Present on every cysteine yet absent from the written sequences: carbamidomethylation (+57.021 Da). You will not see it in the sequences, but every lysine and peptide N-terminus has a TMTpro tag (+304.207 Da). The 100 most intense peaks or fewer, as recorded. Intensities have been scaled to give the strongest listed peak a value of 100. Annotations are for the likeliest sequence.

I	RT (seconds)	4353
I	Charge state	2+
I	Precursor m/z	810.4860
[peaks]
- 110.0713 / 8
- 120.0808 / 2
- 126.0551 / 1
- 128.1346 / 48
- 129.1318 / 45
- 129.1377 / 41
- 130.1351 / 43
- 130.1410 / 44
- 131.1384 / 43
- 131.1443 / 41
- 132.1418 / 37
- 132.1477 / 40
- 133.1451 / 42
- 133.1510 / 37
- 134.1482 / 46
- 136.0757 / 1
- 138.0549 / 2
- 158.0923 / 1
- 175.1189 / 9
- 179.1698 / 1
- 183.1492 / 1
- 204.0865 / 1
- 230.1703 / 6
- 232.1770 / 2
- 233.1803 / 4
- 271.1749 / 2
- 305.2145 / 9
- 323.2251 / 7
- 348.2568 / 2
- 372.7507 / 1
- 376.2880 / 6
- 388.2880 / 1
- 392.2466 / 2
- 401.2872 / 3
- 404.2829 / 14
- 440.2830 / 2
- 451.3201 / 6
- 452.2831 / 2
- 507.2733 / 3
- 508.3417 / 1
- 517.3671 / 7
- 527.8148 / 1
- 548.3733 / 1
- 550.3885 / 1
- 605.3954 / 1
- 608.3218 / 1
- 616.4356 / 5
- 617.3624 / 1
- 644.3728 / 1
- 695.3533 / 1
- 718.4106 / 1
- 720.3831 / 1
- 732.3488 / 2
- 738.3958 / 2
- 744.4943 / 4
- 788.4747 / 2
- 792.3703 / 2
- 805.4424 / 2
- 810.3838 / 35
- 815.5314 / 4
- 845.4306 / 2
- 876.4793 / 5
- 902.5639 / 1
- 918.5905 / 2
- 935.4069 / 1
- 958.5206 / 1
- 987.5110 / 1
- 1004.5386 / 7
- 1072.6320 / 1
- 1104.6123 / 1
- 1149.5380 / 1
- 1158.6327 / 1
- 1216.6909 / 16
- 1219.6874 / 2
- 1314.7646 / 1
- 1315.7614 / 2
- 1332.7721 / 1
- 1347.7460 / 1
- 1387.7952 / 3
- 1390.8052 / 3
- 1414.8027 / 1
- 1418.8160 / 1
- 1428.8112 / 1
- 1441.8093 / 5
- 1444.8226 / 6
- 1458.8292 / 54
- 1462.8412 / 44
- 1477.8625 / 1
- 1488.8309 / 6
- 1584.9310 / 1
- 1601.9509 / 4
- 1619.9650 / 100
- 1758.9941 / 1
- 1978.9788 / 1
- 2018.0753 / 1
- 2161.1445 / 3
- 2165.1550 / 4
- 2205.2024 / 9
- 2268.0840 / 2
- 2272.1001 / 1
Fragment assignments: 128.1346 reporter, 129.1318 reporter, 129.1377 reporter, 130.1351 reporter, 130.1410 reporter, 131.1384 reporter, 131.1443 reporter, 132.1418 reporter, 132.1477 reporter, 133.1451 reporter, 133.1510 reporter, 134.1482 reporter, 158.0923 y1-NH3, 175.1189 y1, 271.1749 y2-NH3, 305.2145 intact tag, 376.2880 a1, 401.2872 y3, 404.2829 b1, 517.3671 b2, 616.4356 b3, 617.3624 y5, 718.4106 y6, 744.4943 b4, 805.4424 y7, 815.5314 b5, 876.4793 y8, 902.5639 b6, 987.5110 y9-NH3, 1004.5386 y9, 1072.6320 b8-H2O, 1216.6909 y11, 1219.6874 b9, 1314.7646 b10-H2O, 1332.7721 b10, 1619.9650 precursor
Candidate: VIVQASTSELLR
Reliability: 99%
Formula: C65[13C]7H127N17[15N]2O22 | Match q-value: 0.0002 | Organism: Rattus norvegicus | Measured neutral mass: 1618.957 Da

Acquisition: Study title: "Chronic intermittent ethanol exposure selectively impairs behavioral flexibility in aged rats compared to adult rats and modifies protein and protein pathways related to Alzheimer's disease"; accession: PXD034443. Species: Rattus norvegicus. Experimental condition: material: hippocampus; time: aged (70 weeks old at start); tmt mix: ethanol gavage and water gavage rats; fraction: 8. The protein sample was treated with trypsin for digestion. Instrument of acquisition: Q Exactive HF.